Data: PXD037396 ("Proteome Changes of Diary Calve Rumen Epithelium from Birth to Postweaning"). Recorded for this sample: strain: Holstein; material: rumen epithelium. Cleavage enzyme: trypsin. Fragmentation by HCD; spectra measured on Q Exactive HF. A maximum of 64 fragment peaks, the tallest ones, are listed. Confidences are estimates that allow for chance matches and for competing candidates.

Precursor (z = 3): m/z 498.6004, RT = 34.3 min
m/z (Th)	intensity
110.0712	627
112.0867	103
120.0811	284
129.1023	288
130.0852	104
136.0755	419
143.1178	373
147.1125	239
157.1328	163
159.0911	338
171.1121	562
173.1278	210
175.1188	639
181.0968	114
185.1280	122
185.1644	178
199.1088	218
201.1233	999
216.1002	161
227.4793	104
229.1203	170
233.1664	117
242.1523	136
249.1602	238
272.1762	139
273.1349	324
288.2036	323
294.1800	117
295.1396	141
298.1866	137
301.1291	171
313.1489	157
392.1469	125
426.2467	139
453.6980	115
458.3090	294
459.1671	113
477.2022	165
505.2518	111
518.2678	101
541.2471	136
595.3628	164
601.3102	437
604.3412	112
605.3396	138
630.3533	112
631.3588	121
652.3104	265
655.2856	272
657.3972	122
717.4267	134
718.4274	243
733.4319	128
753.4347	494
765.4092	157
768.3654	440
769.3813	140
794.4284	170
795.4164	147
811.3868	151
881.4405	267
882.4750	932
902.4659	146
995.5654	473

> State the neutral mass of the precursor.
1492.779 Da, calculated as (m/z − 1.00728) × 3.

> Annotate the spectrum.
| m/z | ion |
|---|---|
| 175.1188 | y1 +R |
| 288.2036 | y2 +L |
| 458.3090 | y4 +AV |
| 595.3628 | y5 +H |
| 298.1866 | y5^2 |
| 753.4347 | y7 +GT |
| 882.4750 | y8 +E |
| 995.5654 | y9 +I |
| 199.1088 | b2 +PT |
| 313.1489 | b3 +N |
| 181.0968 | b2-H2O |
| 295.1396 | b3-H2O |
| 171.1121 | a2 |
| 110.0712 | imm. H |
| 112.0867 | imm. R-NH3 |
| 159.0911 | imm. W |

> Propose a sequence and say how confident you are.
PTNWIEGTHAVLR - 99%

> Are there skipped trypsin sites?
None.

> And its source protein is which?
Nectin-1 (NECTIN1, A0AAA9SIV1), residues 146 to 158 (shared; other genes: 1).

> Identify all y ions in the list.
y1, y2, y4, y5, y7, y8 and y9.